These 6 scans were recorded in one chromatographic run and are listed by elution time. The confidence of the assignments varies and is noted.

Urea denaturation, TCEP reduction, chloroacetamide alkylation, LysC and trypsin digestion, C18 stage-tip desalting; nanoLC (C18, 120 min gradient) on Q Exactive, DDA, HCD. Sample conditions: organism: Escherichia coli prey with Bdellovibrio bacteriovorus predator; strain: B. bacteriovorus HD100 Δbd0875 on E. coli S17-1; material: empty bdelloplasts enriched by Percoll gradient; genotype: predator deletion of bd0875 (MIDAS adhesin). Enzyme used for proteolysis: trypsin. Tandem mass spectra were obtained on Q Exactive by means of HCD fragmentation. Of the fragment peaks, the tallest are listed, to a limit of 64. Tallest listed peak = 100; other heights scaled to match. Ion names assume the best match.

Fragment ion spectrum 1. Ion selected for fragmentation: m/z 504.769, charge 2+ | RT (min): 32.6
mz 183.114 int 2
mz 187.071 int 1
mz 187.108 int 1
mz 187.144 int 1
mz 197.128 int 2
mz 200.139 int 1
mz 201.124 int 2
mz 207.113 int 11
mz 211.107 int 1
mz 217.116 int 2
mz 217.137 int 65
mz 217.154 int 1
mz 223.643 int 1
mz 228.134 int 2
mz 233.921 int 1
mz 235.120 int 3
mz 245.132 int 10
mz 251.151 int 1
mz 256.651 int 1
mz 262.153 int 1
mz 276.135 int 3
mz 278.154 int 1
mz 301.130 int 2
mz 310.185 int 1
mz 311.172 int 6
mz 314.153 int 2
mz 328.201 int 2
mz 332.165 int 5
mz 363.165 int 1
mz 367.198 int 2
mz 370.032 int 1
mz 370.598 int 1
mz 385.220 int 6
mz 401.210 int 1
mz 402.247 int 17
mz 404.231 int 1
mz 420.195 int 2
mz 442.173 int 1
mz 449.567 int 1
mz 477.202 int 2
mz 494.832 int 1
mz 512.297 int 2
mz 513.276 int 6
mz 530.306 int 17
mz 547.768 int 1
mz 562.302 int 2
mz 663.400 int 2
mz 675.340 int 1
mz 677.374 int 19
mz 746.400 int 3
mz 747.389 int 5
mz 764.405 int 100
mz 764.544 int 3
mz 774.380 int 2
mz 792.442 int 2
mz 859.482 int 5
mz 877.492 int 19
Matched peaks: 402.247 -> y4 | 530.306 -> y5 +Q | 677.374 -> y6 +F | 764.405 -> y7 +S | 877.492 -> y8 +L | 245.132 -> b2 +ML | 332.165 -> b3 +S | 328.201 -> y3-NH3 | 385.220 -> y4-NH3 | 513.276 -> y5-NH3 | 746.400 -> y7-H2O | 859.482 -> y8-H2O | 314.153 -> b3-H2O | 217.137 -> a2 | 183.114 -> int. LS-H2O | 201.124 -> int. LS | 228.134 -> int. GGI | 276.135 -> int. FQ | 363.165 -> int. SFQ
Call: MLSFQGGIR - firm, 99%

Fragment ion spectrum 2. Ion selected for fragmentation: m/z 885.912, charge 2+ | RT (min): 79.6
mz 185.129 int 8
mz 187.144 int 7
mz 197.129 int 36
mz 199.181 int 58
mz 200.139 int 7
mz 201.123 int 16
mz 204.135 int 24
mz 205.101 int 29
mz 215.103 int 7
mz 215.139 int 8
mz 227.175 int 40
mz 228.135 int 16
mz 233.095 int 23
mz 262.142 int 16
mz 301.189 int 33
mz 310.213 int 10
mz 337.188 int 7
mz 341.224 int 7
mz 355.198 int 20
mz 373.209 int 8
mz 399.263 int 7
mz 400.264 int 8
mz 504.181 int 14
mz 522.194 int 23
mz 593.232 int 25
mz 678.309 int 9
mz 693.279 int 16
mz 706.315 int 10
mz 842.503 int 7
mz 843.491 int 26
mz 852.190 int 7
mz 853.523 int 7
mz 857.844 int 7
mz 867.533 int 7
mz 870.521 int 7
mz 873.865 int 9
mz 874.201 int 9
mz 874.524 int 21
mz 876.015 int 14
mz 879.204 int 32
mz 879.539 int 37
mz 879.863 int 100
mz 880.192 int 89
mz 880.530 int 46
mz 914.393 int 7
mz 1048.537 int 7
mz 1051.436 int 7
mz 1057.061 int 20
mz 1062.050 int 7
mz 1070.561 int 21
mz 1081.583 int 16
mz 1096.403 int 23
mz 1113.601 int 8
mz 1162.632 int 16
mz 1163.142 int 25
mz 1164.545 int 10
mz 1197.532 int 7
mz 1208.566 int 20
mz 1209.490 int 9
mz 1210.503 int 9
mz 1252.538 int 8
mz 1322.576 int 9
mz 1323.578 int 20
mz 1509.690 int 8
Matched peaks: 262.142 -> y2 +DK | 914.393 -> y7 | 1051.436 -> y8 +H | 1164.545 -> y9 +I | 233.095 -> b2 +TM | 1509.690 -> b12 | 205.101 -> a2
Call: TMLFNIHTLDWDDK plus a sodium ion in place of a proton (+21.982 Da), site not determined - speculative, 30% or none of these - fair, 70%

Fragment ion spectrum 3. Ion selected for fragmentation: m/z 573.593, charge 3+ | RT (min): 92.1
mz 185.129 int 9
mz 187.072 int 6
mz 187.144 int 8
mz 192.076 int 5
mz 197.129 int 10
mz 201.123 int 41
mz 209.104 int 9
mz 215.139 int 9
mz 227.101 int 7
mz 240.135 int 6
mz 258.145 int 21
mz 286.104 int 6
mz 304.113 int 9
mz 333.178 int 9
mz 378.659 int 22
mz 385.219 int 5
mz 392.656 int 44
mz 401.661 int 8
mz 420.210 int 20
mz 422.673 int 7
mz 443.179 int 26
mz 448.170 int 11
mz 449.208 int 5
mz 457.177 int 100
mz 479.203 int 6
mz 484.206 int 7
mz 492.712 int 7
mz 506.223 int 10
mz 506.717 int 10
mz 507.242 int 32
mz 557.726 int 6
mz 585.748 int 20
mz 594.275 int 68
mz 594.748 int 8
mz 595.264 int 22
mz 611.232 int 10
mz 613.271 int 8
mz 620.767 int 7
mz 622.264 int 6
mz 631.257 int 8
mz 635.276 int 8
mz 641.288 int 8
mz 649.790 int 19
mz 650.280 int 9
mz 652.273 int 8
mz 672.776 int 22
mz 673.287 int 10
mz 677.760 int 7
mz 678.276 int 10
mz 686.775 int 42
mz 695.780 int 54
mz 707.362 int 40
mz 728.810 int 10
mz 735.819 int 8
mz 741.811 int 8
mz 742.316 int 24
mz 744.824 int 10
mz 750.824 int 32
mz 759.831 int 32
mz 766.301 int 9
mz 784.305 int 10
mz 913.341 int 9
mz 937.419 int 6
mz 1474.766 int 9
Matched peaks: 333.178 -> y3 +GEK | 420.210 -> y4 +S | 507.242 -> y5 +S | 594.275 -> y6 +S | 707.362 -> y7 +L | 759.831 -> y14++ | 201.123 -> b2 +SL | 784.305 -> b7 | 913.341 -> b8 +E | 258.145 -> y2-H2O | 750.824 -> y14-H2O++ | 766.301 -> b7-H2O
Call: SLSDTLEEVLSSSGEK with a calcium ion in place of two protons (+37.947 Da); the site is not settled - good, 90%

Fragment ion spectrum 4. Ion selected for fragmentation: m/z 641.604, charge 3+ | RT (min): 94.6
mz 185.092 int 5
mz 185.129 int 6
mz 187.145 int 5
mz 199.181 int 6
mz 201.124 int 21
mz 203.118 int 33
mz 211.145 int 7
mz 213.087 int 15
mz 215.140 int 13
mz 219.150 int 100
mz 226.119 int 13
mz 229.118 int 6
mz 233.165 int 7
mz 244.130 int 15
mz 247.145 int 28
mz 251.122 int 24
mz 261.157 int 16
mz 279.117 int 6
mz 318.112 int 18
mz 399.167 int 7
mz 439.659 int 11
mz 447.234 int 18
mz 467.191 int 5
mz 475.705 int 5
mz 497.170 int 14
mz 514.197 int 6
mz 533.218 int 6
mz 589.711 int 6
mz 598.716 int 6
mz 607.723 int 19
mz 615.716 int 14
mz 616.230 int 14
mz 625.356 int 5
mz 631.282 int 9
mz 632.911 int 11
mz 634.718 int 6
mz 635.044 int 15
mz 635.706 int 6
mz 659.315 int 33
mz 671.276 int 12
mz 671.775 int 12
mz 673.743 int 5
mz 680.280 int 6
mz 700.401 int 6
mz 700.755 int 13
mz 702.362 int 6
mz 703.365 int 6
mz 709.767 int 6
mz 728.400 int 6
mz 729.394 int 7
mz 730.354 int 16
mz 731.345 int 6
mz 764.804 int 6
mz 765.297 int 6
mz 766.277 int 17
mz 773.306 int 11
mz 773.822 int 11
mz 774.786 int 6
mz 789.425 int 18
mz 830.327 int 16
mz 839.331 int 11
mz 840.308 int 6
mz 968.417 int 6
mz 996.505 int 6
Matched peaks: 261.157 -> y2 +NK | 447.234 -> y3 +W | 659.315 -> y5 +PD | 730.354 -> y6 +A | 680.280 -> y11++ | 773.306 -> y13++ +AD | 247.145 -> b2 +VF | 244.130 -> y2-NH3 | 671.276 -> y11-H2O++ | 671.775 -> y11-NH3++ | 764.804 -> y13-NH3++ | 830.327 -> y14-NH3++ | 219.150 -> a2 | 318.112 -> int. MAD | 399.167 -> int. PDW
Call: VFMADFEDSLAPDWNK and a calcium ion in place of two protons (+37.947 Da), position not fixed by the fragments - tentative, 40% or none of these - tentative, 60%

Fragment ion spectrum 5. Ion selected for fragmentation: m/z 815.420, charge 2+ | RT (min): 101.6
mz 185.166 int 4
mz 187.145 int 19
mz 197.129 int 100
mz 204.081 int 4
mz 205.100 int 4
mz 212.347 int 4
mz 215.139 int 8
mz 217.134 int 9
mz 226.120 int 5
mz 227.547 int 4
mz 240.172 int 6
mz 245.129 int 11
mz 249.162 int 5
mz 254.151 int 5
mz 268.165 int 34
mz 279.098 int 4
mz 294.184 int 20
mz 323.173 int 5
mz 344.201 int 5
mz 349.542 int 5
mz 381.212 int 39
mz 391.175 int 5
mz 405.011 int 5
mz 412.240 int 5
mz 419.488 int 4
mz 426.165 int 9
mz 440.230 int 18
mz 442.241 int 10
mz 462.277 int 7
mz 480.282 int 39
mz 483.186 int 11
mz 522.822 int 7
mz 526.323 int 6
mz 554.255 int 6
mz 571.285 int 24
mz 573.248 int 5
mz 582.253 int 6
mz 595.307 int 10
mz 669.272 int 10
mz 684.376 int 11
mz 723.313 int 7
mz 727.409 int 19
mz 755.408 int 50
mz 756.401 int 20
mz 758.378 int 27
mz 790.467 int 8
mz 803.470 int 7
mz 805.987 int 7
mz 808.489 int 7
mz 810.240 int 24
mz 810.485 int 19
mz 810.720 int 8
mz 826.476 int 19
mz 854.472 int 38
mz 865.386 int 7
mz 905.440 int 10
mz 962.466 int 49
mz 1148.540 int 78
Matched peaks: 294.184 -> y2 +FK | 381.212 -> y3 +S | 480.282 -> y4 +V | 595.307 -> y5 +D | 758.378 -> y6 +Y | 905.440 -> y7 +F | 962.466 -> y8 +G | 1148.540 -> y9 +W | 215.139 -> b2 +LT | 462.277 -> y4-H2O | 197.129 -> b2-H2O | 268.165 -> b3-H2O | 187.145 -> a2 | 279.098 -> int. YD | 391.175 -> int. WGF | 426.165 -> int. FYD | 440.230 -> int. PVWG | 483.186 -> int. GFYD
Call: LTAPVWGFYDVSFK - firm, 99%

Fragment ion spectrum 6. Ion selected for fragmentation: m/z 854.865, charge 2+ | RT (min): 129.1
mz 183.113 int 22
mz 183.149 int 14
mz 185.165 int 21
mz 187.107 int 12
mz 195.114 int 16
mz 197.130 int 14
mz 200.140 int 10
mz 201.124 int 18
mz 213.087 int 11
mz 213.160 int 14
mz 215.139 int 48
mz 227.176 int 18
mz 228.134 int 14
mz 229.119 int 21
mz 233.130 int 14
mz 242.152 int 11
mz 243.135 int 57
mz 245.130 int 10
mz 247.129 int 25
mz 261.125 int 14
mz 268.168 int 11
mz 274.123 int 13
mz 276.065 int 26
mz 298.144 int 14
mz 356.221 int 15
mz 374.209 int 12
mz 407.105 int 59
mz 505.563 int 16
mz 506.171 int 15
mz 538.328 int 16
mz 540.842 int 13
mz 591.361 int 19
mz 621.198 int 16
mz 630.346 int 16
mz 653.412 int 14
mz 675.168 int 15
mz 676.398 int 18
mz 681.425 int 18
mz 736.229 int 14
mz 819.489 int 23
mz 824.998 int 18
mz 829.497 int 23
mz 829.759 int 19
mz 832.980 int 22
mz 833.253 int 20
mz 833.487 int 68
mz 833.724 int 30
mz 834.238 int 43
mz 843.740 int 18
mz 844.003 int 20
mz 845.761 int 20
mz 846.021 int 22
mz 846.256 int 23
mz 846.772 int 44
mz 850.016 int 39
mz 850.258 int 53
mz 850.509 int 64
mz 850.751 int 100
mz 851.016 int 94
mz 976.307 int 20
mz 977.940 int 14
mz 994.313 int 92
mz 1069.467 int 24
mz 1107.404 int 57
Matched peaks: 247.129 -> y2 +VE | 276.065 -> b2 +C[Carbamidomethyl]D | 407.105 -> b3 +M | 506.171 -> b4 +V | 621.198 -> b5 +D | 736.229 -> b6 +D | 994.313 -> b8 +EE | 1107.404 -> b9 +L | 229.119 -> y2-H2O | 976.307 -> b8-H2O | 356.221 -> int. ELL
Call: C[Carbamidomethyl]DMVDDEELLELVE - firm, 99%